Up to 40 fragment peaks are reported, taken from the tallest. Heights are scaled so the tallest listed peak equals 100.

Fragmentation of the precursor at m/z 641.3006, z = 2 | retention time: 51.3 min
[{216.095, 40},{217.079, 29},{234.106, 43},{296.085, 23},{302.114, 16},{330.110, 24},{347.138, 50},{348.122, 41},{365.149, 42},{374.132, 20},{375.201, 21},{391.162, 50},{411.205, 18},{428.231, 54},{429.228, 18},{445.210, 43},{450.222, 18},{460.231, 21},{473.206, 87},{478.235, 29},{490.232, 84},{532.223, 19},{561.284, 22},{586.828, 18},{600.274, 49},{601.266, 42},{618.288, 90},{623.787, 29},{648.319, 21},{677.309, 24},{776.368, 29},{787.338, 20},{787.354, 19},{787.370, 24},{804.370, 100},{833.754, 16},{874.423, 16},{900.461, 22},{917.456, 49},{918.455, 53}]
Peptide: QDFVQWLMNT 99%
Mods: none | Calculated monoisotopic mass: 1280.5860 Da | Mass error: +0.5 ppm | Matched intensity: 73% | Bond coverage: 6 of 9 | Protein: Pro-glucagon (Gcg, P55095) | Neutral mass: 1280.587 Da | Stretches of unproven order: Q1-F3, N9-T10
Explained peaks: y(2)+ +NT (234.106), y(3)+ +M (365.149), y(4)+ +L (478.235), b(3)+ +QDF (391.162), b(4)+ +V (490.232), b(5)+ +Q (618.288), b(6)+ +W (804.370), b(7)+ +L (917.456), y(2)-NH3+ (217.079), y(3)-H2O+ (347.138), y(3)-NH3+ (348.122), y(4)-H2O+ (460.231), y(7)-NH3+ (874.423), b(3)-NH3+ (374.132), b(4)-NH3+ (473.206), b(5)-H2O+ (600.274), b(5)-NH3+ (601.266), b(6)-NH3+ (787.338), a(2)+ (216.095), int. FVQ (375.201), int. QWL (428.231), int. FVQW (561.284), b(7)+ isotope (918.455)

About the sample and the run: In terms of species, the sample is from Mus musculus. Conditions of this sample: material: pancreas; extract: endogenous peptide extract. Protease treatment was omitted before the peptides were measured. The mass spectrometer was timsTOF HT.